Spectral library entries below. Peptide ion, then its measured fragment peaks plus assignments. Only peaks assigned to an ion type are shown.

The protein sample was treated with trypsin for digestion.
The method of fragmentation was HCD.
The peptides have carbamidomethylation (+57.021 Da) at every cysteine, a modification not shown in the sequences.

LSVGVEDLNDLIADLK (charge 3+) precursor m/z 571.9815
147.113 25 y1+
157.097 12 int VG
159.113 6 int SV-CO
173.128 11 a2+
183.113 8 b2-H2O+
185.129 3 int IA
187.108 4 int SV
199.180 6 int LI-CO
201.123 71 b2+
202.082 2 int ND-CO
227.066 5 int ED-H2O
227.175 5 int LI
228.134 6 int LN
230.077 10 int ND
242.187 7 y2-H2O+
244.129 8 int SVG
245.077 12 int ED
256.166 2 int VGV
260.197 72 y2+
282.181 11 b3-H2O+
286.141 5 int GVE
300.155 35 int IAD
300.190 2 b3+
326.134 6 int VED-H2O
339.202 10 b4-H2O+
340.150 2 int EDL-H2O
343.161 19 int DLN
343.200 10 int SVGV
344.146 2 int VED
357.213 14 b4+
358.161 2 int EDL
375.224 26 y3+
385.206 5 int VGVE
401.168 11 int GVED
413.239 12 int DLIA
446.260 80 y4+
458.189 4 int DLND
541.335 4 y5-H2O+
559.345 100 y5+
567.319 4 b6-H2O+
585.323 6 b6+
672.430 31 y6+
682.339 12 b7-H2O+
700.353 21 b7+
787.456 35 y7+
795.423 3 b8-H2O+
813.441 4 b8+
884.476 7 y8-NH3+
901.495 26 y8+
1014.581 2 y9+
1042.505 15 b10+
1129.615 5 y10+
1258.646 5 y11+
Probability: 99%

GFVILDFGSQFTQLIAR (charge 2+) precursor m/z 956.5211
175.119 14 y1+
177.102 16 a2+
185.165 4 int VI-CO
199.180 9 int IL-CO
205.097 51 b2+
213.160 4 int VI
227.175 5 int IL
246.155 27 y2+
304.165 98 b3+
320.123 5 int DFG
342.201 5 int ILD
359.241 11 y3+
389.254 10 a4+
417.250 27 b4+
472.326 12 y4+
600.384 14 y5+
701.431 15 y6+
848.498 25 y7+
976.561 20 y8+
1063.594 26 y9+
1120.608 82 y10+
1267.679 70 y11+
1365.668 9 y12-NH3+
1382.702 100 y12+
1478.786 4 y13-NH3+
1495.793 64 y13+
1608.867 21 y14+
Probability: 99%

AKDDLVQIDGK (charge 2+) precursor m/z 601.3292
147.113 29 y1+
183.113 15 b2-NH3+
200.140 30 b2+
204.134 94 y2+
319.162 100 y3+
432.245 71 y4+
543.280 35 b5+
560.304 25 y5+
772.457 27 y7+
1002.516 80 y9+
Probability: 90%

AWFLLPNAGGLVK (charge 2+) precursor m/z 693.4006
147.112 2 y1+
159.092 8 W immonium
186.088 1 int NA
199.181 1 int LL-CO
212.102 4 int PN
227.176 1 int LL
230.129 20 a2+
233.164 9 int FL-CO
246.180 1 y2+
258.123 66 b2+
261.159 12 int FL
283.140 7 int PNA
299.171 1 int AGGL
306.158 1 int WF-CO
334.153 4 int WF
340.161 1 int PNAG
374.242 3 int FLL
378.225 5 y8++
397.183 2 int PNAGG
405.191 44 b3+
416.286 3 y4+
434.768 1 y9++
447.239 2 int WFL
473.309 7 y5+
490.281 3 a4+
510.267 13 int PNAGGL
518.276 8 b4+
544.342 7 y6+
631.360 1 b5+
658.390 5 y7+
738.415 4 y8-NH3+
755.439 100 y8+
868.524 32 y9+
981.609 17 y10+
1128.675 12 y11+
1129.672 12 y11+ M+1
Probability: 99%

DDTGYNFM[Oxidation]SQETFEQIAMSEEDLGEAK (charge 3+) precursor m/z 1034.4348
147.112 7 y1+
187.071 3 int GE
203.085 3 int AM
214.155 3 int QI-CO
217.082 3 int DT
218.150 19 y2+
221.128 10 int TF-CO
231.061 7 b2+
240.098 15 int QE-H2O
242.150 3 int QI
249.123 8 int TF
258.108 15 int QE
277.118 15 int FE
329.182 8 y3-H2O+
332.110 3 b3+
345.142 3 int SQE
346.126 3 int SEE
347.193 10 y3+
371.120 9 b4-H2O+
378.167 8 int ETF
387.163 3 int FEQ-H2O
389.132 4 b4+
404.214 32 y4+
405.176 8 int FEQ
461.153 4 int SEED
492.180 3 int M[Oxidation]SQE
517.298 24 y5+
524.195 5 a5+
534.185 3 b5-H2O+
552.193 16 b5+
632.324 19 y6+
666.240 8 b6+
761.372 22 y7+
795.296 3 b7-H2O+
796.284 10 b7-NH3+
813.305 16 b7+
872.395 3 y8-H2O+
890.408 28 y8+
896.345 3 b8-CH4SO+
943.321 7 b8-NH3+
959.445 3 y9-H2O+
960.347 10 b8+
977.444 68 y9+
1090.480 3 y10-H2O+
1108.482 58 y10+
1158.420 4 b10-NH3+
1161.518 8 y11-H2O+
1175.439 4 b10+
1179.520 100 y11+
1274.576 3 y12-H2O+
1287.451 6 b11-NH3+
1292.600 26 y12+
1304.488 7 b11+
1387.519 7 b12-H2O+
1388.522 9 b12-H2O+ M+1
1403.646 7 y13-NH3+
1405.528 9 b12+
1420.661 7 y13+
1534.579 3 b13-H2O+
1549.718 3 y14+
1550.732 3 y14+ M+1
1552.597 4 b13+
Probability: 99%